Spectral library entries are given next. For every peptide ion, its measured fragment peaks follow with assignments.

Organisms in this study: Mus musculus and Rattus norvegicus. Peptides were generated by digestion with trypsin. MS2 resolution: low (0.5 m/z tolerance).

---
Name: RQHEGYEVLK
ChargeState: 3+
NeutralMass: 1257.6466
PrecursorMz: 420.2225
mzs: [129.09,130.10,136.12,147.03,189.01,197.65,202.58,211.56,221.10,260.22,262.40,268.16,276.23,285.18,293.23,304.72,359.31,360.97,363.30,370.31,372.36,377.40,378.86,384.02,384.91,386.44,387.32,388.13,392.23,393.37,394.29,422.28,423.27,428.14,437.02,441.94,450.86,461.25,469.69,470.53,473.42,474.75,477.48,483.09,486.37,487.68,488.39,491.45,492.54,500.40,501.26,534.17,548.44,551.26,556.95,565.98,608.42,651.46,708.49,709.46,837.51,900.51,901.44,999.61]
intensities: [45,66,28,99,58,180,43,73,29,99,95,30,203,90,27,185,160,37,35,35,131,45,28,30,38,83,47,49,26,60,147,238,58,35,68,128,999,38,25,48,30,27,102,36,256,73,121,84,40,705,25,25,24,32,124,51,48,53,244,58,62,35,30,38]
label: [null,"y(1)-NH3","immonium Y","y(1)",null,null,null,null,null,"y(2)",null,"b(2)-NH3","b(4)^2","b(2)",null,"b(5)^2","y(3)",null,null,null,null,null,null,null,null,"b(6)^2",null,null,null,null,"a(3)","b(3)","b(3) isotope",null,null,"b(7)-H2O^2","b(7)^2",null,null,null,null,null,null,null,null,null,"y(4)","b(8)-H2O^2",null,"b(8)^2",null,null,null,"b(4)","b(9)^2",null,"b(5)","y(5)","y(6)","y(6) isotope","y(7)","b(7)",null,"b(8)"]
Est. probability: 99%

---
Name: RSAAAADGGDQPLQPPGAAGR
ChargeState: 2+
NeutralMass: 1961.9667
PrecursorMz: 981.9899
mzs: [394.28,439.91,467.31,469.29,500.20,528.33,554.41,565.33,571.26,607.39,608.30,615.93,624.53,625.42,626.31,643.29,738.81,753.43,764.45,775.33,800.43,854.48,855.51,866.58,872.38,873.49,877.98,892.49,902.14,906.86,912.01,926.05,929.33,933.03,935.97,937.33,938.36,942.16,945.60,946.87,949.13,954.90,1000.61,1055.33,1073.58,1074.60,1075.62,1091.58,1092.44,1122.79,1188.68,1210.63,1211.61,1230.74,1289.27,1293.84,1303.71,1310.57,1320.71,1321.75,1338.73,1435.82,1788.87,1807.03]
intensities: [19,32,20,18,37,75,29,41,53,40,112,19,23,243,172,747,58,19,36,24,36,56,163,28,999,23,23,23,29,37,20,25,37,24,20,21,48,65,28,88,75,31,62,19,210,462,23,823,61,27,23,49,22,25,38,47,22,22,802,78,221,42,39,32]
label: [null,null,null,null,null,null,null,null,null,"y(7)-H2O","y(7)-NH3",null,null,"y(7)",null,"b(7)",null,"y(8)",null,null,null,"b(10)-H2O","b(10)-NH3","y(9)","b(10)","b(10) isotope",null,null,null,null,null,null,null,null,null,null,null,null,"y(10)-H2O",null,null,null,"b(11)",null,"y(11)-H2O","y(11)-NH3","y(11)-NH3 isotope","y(11)","y(11) isotope",null,"y(12)-H2O","b(13)","b(13) isotope",null,null,null,"y(14)-NH3",null,"y(14)",null,"b(14)",null,null,"y(20)"]
Est. probability: 99%

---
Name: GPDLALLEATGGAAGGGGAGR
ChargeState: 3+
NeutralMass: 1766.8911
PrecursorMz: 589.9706
mzs: [360.32,417.28,436.31,444.87,454.38,469.12,474.31,475.35,480.47,482.37,531.34,532.24,532.90,539.41,540.33,544.92,546.24,548.43,549.38,554.78,555.48,558.42,559.70,601.47,602.36,603.35,610.47,612.92,619.65,639.15,648.08,649.06,657.81,662.51,671.54,672.42,676.57,678.22,680.46,681.57,684.72,693.59,704.78,705.54,709.67,712.88,715.48,716.30,728.50,729.64,730.62,733.79,741.14,768.97,784.62,787.63,797.63,809.44,810.54,880.62,981.60,1095.71,1166.70,1167.73]
intensities: [120,217,160,51,86,82,491,84,158,58,999,209,54,91,47,260,56,87,92,49,47,139,42,70,259,82,79,48,225,81,172,64,56,54,118,64,135,44,427,94,50,57,79,49,49,45,132,45,51,69,83,87,44,71,44,52,50,174,62,62,48,70,65,48]
label: ["y(4)","y(5)",null,"y(12)^2","b(5)",null,"y(6)","y(6) isotope","y(13)^2",null,"y(7)","y(7) isotope",null,"a(6) or b(12)-H2O^2",null,"y(14)^2",null,"b(12)^2","b(6)-H2O",null,null,null,null,"y(15)^2","y(8)","y(8) isotope",null,null,"b(14)^2","b(15)-H2O^2","b(15)^2",null,"y(16)^2","b(7)-H2O",null,null,"b(16)^2",null,"b(7)","b(7) isotope",null,"y(17)^2",null,null,null,null,null,null,null,null,null,"b(18)^2",null,"b(19)^2",null,null,"b(20)^2","b(8)","b(8) isotope","b(9)","b(10)","b(12)","b(13)","b(13) isotope"]
Est. probability: 99%

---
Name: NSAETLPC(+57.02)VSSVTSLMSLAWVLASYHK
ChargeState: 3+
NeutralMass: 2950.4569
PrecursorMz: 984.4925
mzs: [581.19,598.23,599.28,605.30,616.22,718.46,817.38,947.00,990.86,1003.61,1040.28,1074.62,1159.80,1168.83,1169.65,1225.44,1262.65,1274.80,1275.84,1340.51,1341.18]
intensities: [20,38,15,13,23,12,19,10,10,11,14,19,14,999,30,80,10,14,104,56,10]
label: [null,"b(6)-H2O","b(6)-H2O isotope","y(5)","b(6)","y(6)",null,null,null,"y(8)",null,"y(9)",null,"y(21)^2",null,"y(22)^2",null,null,"y(23)^2","y(24)^2",null]
Est. probability: 99%